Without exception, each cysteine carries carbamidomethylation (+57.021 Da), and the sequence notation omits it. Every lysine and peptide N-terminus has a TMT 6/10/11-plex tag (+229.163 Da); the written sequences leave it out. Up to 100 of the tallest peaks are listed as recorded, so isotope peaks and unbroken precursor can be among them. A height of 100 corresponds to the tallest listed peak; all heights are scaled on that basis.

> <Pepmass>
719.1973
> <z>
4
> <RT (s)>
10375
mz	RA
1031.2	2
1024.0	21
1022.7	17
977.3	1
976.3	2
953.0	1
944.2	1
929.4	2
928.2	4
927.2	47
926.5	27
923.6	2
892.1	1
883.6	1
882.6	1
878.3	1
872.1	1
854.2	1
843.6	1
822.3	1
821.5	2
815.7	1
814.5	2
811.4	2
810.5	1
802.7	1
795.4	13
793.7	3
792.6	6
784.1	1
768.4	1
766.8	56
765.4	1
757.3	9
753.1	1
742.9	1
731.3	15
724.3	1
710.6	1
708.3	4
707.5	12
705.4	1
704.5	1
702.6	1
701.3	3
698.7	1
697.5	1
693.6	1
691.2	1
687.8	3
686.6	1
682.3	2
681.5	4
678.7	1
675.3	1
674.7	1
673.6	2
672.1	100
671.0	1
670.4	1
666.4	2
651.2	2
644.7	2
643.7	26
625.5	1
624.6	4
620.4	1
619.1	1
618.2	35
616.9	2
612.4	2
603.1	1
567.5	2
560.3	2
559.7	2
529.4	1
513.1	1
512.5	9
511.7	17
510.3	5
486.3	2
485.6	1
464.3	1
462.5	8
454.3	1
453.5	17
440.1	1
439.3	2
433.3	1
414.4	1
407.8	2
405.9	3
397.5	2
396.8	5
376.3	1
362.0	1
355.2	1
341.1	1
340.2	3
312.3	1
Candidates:
1. ALPLVSLVPLEVAGPAFRPDLLK 0.99
Modified residues: only the fixed ones; Elemental formula: C131[13C]8H231N29[15N]2O33; Monoisotopic mass: 2872.7560 Da; Intensity explained: 60%; From protein: E3 ubiquitin-protein ligase listerin (PAPYR_2248, A0ABQ8UT10); Protein positions: 345-367; Species: Paratrimastix pyriformis; Observed mass: 2872.760 Da; Cleavage: one end was not made by the enzyme; Residues the ladder does not order: A1-L4, V5-L7, P9-L10, P15-R18, P19-K23
Interpreted peaks: 814.5 y5 | 643.7 y9^2+ | 672.1 y10^2+ | 707.5 y11^2+ | 757.3 y12^2+ | 821.5 y13^2+ | 926.5 y15^2+ | 618.2 y15^3+ | 624.6 b4 | 923.6 b7 | 462.5 b7^2+ | 1022.7 b8 | 681.5 b11^2+ | 731.3 b12^2+ | 766.8 b13^2+ | 795.4 b14^2+ | 792.6 b6-18 | 625.5 b4 13C | 793.7 b6-18 13C

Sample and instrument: The biological material was derived from Paratrimastix pyriformis. Sample details: material: cells; tmt channels: differential centrifugation subcellular fractions (LOPIT). The proteins were cleaved with trypsin. Recorded with CID fragmentation (instrument: Orbitrap Fusion). Low-resolution MS/MS; allow 0.5 m/z on fragment masses.